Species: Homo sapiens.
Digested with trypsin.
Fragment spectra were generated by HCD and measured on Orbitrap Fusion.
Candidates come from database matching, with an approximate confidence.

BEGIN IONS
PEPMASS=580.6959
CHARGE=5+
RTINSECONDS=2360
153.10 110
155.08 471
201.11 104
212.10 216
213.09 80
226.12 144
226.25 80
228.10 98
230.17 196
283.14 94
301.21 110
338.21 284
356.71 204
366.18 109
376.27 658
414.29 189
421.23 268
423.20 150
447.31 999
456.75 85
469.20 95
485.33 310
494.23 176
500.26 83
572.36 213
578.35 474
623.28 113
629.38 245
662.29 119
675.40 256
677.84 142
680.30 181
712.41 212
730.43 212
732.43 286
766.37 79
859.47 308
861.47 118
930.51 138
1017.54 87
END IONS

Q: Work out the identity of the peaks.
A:
- y1, 376.27
- y2, 447.31
- y3, 578.35
- y4, 675.40
- y4²⁺, 338.21
- y5, 732.43
- y6, 861.47
- b1, 301.21
- b2, 414.29
- b3, 485.33
- b4, 572.36
- b5, 629.38
- b6, 730.43
- b7, 859.47
- b8, 930.51
- b9, 1017.54
- b6-H2O, 712.41
- internal PG, 155.08
- internal PGG, 212.10
- internal DP, 213.09
- internal PGA, 226.12
- internal GAPG, 283.14
- internal PGGPG, 366.18
- internal PGGPGG, 423.20
- internal PGGAEG, 469.20
- intact tag, 230.17

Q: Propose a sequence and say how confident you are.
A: [TMT6plex]-ALASGTEASSTDPGAPGGPGGAEGPMAK[TMT6plex] (confidence 99%)